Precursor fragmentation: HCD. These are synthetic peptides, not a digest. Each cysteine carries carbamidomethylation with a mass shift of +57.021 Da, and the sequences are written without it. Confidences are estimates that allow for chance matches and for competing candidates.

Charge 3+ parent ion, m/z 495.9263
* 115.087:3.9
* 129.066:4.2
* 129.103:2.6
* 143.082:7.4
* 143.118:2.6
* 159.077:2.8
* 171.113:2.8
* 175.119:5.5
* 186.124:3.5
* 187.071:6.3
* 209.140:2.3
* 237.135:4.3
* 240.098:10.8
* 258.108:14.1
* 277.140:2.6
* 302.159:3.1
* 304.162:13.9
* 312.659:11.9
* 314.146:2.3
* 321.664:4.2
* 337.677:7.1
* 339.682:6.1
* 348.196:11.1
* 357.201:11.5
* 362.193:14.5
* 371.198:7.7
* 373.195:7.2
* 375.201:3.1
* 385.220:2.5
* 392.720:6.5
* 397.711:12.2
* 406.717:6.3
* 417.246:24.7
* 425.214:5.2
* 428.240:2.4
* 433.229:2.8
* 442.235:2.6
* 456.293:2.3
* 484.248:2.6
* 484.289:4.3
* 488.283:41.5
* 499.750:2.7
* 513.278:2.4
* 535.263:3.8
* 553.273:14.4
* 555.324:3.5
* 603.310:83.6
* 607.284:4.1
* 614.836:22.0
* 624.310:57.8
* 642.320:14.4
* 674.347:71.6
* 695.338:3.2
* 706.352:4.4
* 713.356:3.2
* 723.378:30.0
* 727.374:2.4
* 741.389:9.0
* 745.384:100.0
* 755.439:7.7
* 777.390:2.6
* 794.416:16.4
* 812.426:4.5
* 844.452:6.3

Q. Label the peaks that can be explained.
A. 175.119 -> y1, 304.162 -> y2, 417.246 -> y3, 488.283 -> y4, 603.310 -> y5, 302.159 -> y5^2, 674.347 -> y6, 337.677 -> y6^2, 745.384 -> y7, 373.195 -> y7^2, 844.452 -> y8, 614.836 -> y12^2, 258.108 -> b2, 642.320 -> b6, 321.664 -> b6^2, 741.389 -> b7, 371.198 -> b7^2, 812.426 -> b8, 406.717 -> b8^2, 442.235 -> b9^2, 499.750 -> b10^2, 535.263 -> b11^2, 727.374 -> y7-H2O, 513.278 -> y10-H2O^2, 240.098 -> b2-H2O, 425.214 -> b4-H2O, 553.273 -> b5-H2O, 277.140 -> b5-H2O^2, 624.310 -> b6-H2O, 312.659 -> b6-H2O^2, 723.378 -> b7-H2O, 362.193 -> b7-H2O^2, 794.416 -> b8-H2O, 397.711 -> b8-H2O^2, 433.229 -> b9-H2O^2, 115.087 -> internal AA-CO, 143.082 -> internal AA, 143.118 -> internal AV-CO, 159.077 -> internal AD-CO, 171.113 -> internal AV, 186.124 -> internal GK, 187.071 -> internal AD, 385.220 -> internal GKQA

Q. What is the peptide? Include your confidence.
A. EQGKQAVAADALER (99%)

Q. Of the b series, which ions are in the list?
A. b2, b6, b7, b8, b9, b10 and b11.

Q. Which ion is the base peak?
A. m/z 745.384 corresponds to y7, i.e. the last 7 residues (AADALER), charge 1+.

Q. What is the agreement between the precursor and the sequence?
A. Calculated m/z: 495.9267; error: -0.8 ppm.

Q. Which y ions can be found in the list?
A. y1, y2, y3, y4, y5, y6, y7, y8 and y12.